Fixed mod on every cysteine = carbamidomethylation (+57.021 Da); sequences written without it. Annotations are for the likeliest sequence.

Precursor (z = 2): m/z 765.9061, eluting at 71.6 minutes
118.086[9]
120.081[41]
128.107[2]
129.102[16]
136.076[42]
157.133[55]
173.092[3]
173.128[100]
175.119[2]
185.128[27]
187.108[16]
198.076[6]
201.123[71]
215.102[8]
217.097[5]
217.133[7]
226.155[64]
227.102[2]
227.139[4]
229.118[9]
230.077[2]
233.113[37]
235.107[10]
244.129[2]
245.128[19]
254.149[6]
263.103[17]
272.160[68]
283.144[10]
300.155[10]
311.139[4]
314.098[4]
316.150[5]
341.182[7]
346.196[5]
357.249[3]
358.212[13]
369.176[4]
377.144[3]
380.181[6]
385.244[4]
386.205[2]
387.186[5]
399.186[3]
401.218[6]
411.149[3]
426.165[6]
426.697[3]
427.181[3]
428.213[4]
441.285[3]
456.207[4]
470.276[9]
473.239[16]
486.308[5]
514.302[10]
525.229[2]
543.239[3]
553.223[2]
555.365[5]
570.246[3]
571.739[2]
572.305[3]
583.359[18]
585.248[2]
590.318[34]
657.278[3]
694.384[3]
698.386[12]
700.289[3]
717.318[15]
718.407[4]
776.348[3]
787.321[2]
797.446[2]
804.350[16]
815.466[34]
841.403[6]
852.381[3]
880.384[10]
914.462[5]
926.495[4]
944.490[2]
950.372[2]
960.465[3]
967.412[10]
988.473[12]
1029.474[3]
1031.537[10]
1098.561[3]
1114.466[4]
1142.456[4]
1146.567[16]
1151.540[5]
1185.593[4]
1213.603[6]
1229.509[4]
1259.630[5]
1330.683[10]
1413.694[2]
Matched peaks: y1 +V at 118.09; y2 +D at 233.11; y3 +I at 346.20; y5 +PF at 590.32; y6 +K at 718.41; y7 +P at 815.47; y9 +SE at 1031.54; y10 +D at 1146.57; y12 +AL at 1330.68; b2 +SI at 201.12; b3 +A at 272.16; b4 +L at 385.24; y2-H2O at 215.10; y5-H2O at 572.31; y7-H2O at 797.45; y8-H2O at 926.50; b3-H2O at 254.15; a2 at 173.13; a4 at 357.25; int(IA-CO) at 157.13; int(IA) at 185.13; int(PF-CO) at 217.13; int(PK) at 226.16; int(EP) at 227.10; int(LD) at 229.12; int(PF) at 245.13; int(ALD) at 300.16; int(LDS) at 316.15; int(PFI) at 358.21; int(ALDS) at 387.19; int(PKPF) at 470.28; int(PFID) at 473.24; int(KPFI) at 486.31; int(PKPFI) at 583.36; int(PKPFID) at 698.39; immonium F at 120.08
Proposed peptides:
1. SIALDSEPKPFIDV	very strong, 99%
PTMs: none | Formula: C70H111N15O23 | Theoretical neutral mass: 1529.7977 Da | Precursor error: -0.1 ppm | Intensity explained: 67% | Protein: Intermembrane lipid transfer protein VPS13C (VPS13C, Q709C8) | Observed mass: 1529.798 Da | Stretches of unproven order: S1-I2, S6-E7, P10-F11

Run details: Species: Homo sapiens. Experimental condition: clinical group: histologically normal; time: adult; material: B cells; extract: basic reversed-phase peptide fractionation; method: basic reversed-phase fractionation, LTQ Orbitrap Elite; fraction: 09. Fragmentation was done with HCD.